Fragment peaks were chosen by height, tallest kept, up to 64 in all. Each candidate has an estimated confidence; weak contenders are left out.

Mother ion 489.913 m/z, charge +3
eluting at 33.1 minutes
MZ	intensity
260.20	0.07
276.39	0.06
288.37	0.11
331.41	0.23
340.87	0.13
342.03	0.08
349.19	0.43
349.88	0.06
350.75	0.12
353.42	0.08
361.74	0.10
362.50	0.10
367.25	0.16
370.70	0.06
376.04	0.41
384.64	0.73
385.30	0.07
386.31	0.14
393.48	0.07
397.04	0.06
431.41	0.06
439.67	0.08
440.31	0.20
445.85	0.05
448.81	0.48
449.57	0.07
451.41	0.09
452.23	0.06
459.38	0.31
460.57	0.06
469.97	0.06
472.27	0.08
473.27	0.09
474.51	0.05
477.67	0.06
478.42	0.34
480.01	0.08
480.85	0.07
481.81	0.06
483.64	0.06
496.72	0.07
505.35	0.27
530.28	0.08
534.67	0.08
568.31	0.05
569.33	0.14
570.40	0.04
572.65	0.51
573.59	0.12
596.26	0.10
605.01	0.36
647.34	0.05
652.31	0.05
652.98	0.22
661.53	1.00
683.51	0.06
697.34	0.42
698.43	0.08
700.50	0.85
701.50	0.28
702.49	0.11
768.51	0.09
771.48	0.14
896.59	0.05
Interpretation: DHSGGNEAQLQALK
Certainty: 0.99
Modifications: none; Molecular formula: C60H98N20O23; Taxon: Acidithiobacillus caldus
Assigned peaks: 260.20 [y(2) +LK]; 331.41 [y(3) +A]; 459.38 [y(4) +Q]; 572.65 [y(5) +L]; 700.50 [y(6) +Q]; 350.75 [y(6)(2+)]; 771.48 [y(7) +A]; 386.31 [y(7)(2+)]; 568.31 [b(6)]; 697.34 [b(7) +E]; 349.19 [b(7)(2+)]; 768.51 [b(8) +A]; 384.64 [b(8)(2+)]; 448.81 [b(9)(2+) +Q]; 505.35 [b(10)(2+) +L]; 569.33 [b(11)(2+) +Q]; 605.01 [b(12)(2+) +A]; 661.53 [b(13)(2+) +L]; 683.51 [y(6)-NH3]; 460.57 [y(4) 13C]; 573.59 [y(5) 13C]; 698.43 [b(7) 13C]; 701.50 [y(6) 13C]

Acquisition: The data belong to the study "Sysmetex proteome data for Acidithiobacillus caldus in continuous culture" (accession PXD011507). Species: Acidithiobacillus caldus. The sample: strain: DSM 8584; genome: GCF_000175575.2; setting: axenic continuous culture, 38 °C; medium: Mackintosh basal salt medium with 5 mM potassium tetrathionate, pH 2.0. The peptides come from proteins digested with trypsin. Fragmentation by CID; spectra measured on LTQ Orbitrap Elite. Fragment masses are of low resolution, good to about 0.5 m/z.